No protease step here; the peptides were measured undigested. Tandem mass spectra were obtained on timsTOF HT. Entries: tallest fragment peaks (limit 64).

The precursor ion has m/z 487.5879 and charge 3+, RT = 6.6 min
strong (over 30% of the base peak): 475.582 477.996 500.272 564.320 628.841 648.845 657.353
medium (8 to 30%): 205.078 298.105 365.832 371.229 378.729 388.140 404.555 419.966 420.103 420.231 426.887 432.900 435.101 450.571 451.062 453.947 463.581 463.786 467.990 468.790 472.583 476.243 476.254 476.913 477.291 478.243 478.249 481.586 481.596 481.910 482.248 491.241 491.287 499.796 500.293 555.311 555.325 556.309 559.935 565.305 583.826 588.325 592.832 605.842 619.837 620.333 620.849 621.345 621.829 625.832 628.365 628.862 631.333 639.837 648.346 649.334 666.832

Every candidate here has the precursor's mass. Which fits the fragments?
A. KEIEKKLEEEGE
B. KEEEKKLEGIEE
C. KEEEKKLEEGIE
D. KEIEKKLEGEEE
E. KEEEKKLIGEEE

Option A, KEIEKKLEEEGE.

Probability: 0.99
Annotation:
205.078	y2+ +GE
666.832	y11++
371.229	b3+ +KEI
500.272	b4+ +E
628.365	b5+ +K
378.729	b6++ +K
499.796	b8++ +LE
564.320	b9++ +E
628.841	b10++ +E
657.353	b11++ +G
491.287	b8-NH3++
555.311	b9-H2O++
619.837	b10-H2O++
620.333	b10-NH3++
648.346	b11-H2O++
648.845	b11-NH3++
481.586	prec-H2O+++
481.910	prec-NH3+++
482.248	prec-NH3+++ isotope